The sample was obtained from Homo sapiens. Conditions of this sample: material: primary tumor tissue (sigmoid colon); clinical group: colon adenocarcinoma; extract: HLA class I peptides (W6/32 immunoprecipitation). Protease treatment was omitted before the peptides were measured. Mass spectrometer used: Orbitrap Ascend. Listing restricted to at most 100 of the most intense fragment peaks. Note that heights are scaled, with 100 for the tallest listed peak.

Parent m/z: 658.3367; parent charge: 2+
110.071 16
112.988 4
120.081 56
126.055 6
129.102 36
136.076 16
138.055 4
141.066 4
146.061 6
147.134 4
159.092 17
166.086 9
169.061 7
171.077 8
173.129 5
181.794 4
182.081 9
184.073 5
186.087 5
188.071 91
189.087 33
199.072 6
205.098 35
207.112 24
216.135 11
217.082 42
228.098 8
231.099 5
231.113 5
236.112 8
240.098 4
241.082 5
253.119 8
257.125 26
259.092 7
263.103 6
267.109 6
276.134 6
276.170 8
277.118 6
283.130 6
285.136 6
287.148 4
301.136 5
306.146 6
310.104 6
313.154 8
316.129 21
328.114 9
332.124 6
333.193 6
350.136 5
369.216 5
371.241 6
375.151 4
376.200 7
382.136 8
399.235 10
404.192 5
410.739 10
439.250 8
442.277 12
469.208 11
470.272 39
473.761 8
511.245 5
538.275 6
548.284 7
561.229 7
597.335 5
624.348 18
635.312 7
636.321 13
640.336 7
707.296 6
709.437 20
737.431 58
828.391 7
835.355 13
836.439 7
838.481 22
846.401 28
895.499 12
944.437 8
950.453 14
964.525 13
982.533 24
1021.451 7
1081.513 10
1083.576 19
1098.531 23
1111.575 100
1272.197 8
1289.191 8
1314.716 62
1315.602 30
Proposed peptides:
1) REIAPGLTGSEW (0.99)
Mods: none; Formula: C58H90N16O19; Intensity explained: 36%; Bonds covered: 8 of 11; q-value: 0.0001; Protein's organism: Homo sapiens
Peaks accounted for:
m/z 159.09: imm. W
m/z 205.10: y1
m/z 316.13: y2-H2O
m/z 369.22: b7++
m/z 371.24: a3
m/z 375.15: int. TGSE
m/z 399.24: b3
m/z 410.74: b8-H2O++
m/z 439.25: b9-H2O++
m/z 442.28: a4
m/z 470.27: b4
m/z 561.23: y5-H2O
m/z 624.35: b6
m/z 709.44: a7
m/z 737.43: b7
m/z 828.39: y8-H2O
m/z 838.48: b8
m/z 846.40: y8
m/z 895.50: b9
m/z 964.53: b10-H2O
m/z 982.53: b10
m/z 1083.58: a11
m/z 1111.58: b11